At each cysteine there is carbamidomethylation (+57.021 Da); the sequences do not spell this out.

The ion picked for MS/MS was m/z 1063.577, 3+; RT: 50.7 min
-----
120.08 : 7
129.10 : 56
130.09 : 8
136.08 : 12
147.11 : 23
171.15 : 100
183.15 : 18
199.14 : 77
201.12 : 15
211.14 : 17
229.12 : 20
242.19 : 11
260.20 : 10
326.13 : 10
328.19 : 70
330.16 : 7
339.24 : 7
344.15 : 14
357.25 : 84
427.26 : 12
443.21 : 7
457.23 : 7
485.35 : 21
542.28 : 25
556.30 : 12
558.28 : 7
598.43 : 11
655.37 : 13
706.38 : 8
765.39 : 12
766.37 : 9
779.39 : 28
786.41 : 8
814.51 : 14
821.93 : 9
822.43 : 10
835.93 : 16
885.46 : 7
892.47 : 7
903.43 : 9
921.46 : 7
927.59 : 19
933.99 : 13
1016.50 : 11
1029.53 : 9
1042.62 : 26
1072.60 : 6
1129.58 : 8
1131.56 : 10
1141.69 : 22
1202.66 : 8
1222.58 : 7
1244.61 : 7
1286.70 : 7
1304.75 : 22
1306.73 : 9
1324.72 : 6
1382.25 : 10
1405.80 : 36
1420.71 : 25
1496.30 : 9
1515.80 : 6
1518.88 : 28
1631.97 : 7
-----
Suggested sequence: VVEVDIMKDYIDHLLTYVDLSELKPLK (high)
Modified residues: none; Calculated monoisotopic mass: 3187.7090 Da; Bond coverage: 21 of 26; Residues whose order the peaks leave open: K8-D9, Y10-D12, S21-E22
Peaks accounted for: 129.10 y1-H2O, 130.09 y1-NH3, 136.08 immonium Y, 147.11 y1, 171.15 a2, 183.15 int(PL-CO), 199.14 b2, 201.12 int(LS), 211.14 int(PL), 229.12 int(VE), 242.19 y2-H2O, 260.20 y2, 326.13 int(EVD-H2O), 328.19 b3, 330.16 int(LSE), 339.24 y3-H2O, 344.15 int(EVD), 357.25 y3, 427.26 b4, 457.23 int(EVDI), 485.35 y4, 542.28 b5, 598.43 y5, 655.37 b6, 779.39 b13++, 786.41 b7, 814.51 y7, 835.93 b14++, 892.47 b15++, 927.59 y8, 933.99 b16-H2O++, 1029.53 b9, 1042.62 y9, 1141.69 y10, 1304.75 y11, 1405.80 y12, 1420.71 b12, 1518.88 y13, 1631.97 y14

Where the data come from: Proteins were cut into peptides with trypsin. Spectra from Q Exactive HF, fragmentation method HCD.